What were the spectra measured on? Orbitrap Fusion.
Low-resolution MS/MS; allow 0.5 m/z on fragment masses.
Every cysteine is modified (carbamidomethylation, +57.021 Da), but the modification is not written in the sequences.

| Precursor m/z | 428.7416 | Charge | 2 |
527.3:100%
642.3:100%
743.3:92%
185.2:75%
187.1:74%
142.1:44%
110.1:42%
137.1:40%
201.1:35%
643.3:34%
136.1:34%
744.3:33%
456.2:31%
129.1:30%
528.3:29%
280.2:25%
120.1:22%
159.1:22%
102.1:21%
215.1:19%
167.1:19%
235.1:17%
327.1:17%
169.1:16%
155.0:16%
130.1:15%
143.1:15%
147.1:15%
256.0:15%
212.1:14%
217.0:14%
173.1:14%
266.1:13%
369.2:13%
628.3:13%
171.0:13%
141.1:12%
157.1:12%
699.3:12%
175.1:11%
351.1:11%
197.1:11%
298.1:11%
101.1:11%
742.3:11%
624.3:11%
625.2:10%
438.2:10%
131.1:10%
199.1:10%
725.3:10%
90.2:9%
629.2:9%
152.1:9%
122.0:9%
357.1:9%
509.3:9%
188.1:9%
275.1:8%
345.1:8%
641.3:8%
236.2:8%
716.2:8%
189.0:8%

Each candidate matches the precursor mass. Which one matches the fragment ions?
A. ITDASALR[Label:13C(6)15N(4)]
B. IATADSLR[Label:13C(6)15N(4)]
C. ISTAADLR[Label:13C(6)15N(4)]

The answer is A. Ion matches (b and y): 8 for A, 4 for B and 4 for C.

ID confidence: high, 99%
Identified fragments: 167.1 y1-H2O; 185.2 y1; 187.1 a2; 197.1 b2-H2O; 215.1 b2; 280.2 y2-H2O; 298.1 y2; 351.1 y3-H2O; 369.2 y3; 438.2 y4-H2O; 456.2 y4; 509.3 y5-H2O; 527.3 y5; 528.3 y5 13C; 624.3 y6-H2O; 642.3 y6; 643.3 y6 13C; 725.3 y7-H2O; 743.3 y7; 744.3 y7 13C